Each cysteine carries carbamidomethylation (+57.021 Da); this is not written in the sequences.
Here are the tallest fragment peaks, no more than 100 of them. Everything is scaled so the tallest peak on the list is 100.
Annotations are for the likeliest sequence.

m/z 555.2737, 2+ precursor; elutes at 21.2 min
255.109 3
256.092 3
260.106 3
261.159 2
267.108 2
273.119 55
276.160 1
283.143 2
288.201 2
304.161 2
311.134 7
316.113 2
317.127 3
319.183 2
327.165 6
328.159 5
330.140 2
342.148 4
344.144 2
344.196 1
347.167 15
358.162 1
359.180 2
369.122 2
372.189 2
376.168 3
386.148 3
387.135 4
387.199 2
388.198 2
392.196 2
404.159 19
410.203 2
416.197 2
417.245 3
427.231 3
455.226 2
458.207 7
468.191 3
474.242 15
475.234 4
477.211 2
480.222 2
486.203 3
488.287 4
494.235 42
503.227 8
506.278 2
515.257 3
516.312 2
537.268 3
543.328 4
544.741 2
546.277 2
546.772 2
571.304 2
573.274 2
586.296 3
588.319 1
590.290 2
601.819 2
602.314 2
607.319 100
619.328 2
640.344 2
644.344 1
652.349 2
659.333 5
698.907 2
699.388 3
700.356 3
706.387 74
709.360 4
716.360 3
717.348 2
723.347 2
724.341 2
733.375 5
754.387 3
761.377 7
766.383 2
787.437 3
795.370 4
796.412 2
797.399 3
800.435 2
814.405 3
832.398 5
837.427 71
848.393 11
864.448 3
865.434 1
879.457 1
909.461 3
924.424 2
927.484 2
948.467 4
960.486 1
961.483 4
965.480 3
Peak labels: {"y3 +DGR": 347.167, "y4 +F": 494.235, "y5 +L": 607.319, "y5²⁺": 304.161, "y6 +V": 706.387, "y7 +M": 837.427, "y8 +Q": 965.480, "b3 +SGQ": 273.119, "b4 +M": 404.159, "b5 +V": 503.227, "y3-NH3": 330.140, "y4-NH3": 477.211, "y5-NH3": 590.290, "y8-NH3": 948.467, "y8-H2O²⁺": 474.242, "b3-H2O": 255.109, "b3-NH3": 256.092, "b4-H2O": 386.148, "b4-NH3": 387.135, "b5-NH3": 486.203, "a5": 475.234, "internal QM": 260.106, "internal LF": 261.159, "internal GQM": 317.127, "internal GQMV": 416.197}
Putative peptide: SGQMVLFDGR
ID confidence: 99%
Formula: C47H76N14O15S; Calculated monoisotopic mass: 1108.5335 Da; Explained intensity: 68%; Backbone bonds with an ion: 6 of 9; Source protein: DNA-directed RNA polymerase subunit beta (rpoB, Q1D7U3); Location: 1245-1254

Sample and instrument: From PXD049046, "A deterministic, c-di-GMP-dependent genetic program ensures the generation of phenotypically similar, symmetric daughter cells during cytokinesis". Sampled organism(s): Myxococcus xanthus. Recorded for this sample: material: cells; treatment: biotin 100 µM and cephalexin 35 µg/ml; time: 4 h; medium: 1% CTT liquid medium; extract: streptavidin enrichment of biotinylated proteins, on-bead tryptic digest. Protease: trypsin. Spectra from Orbitrap Exploris 480, fragmentation method HCD.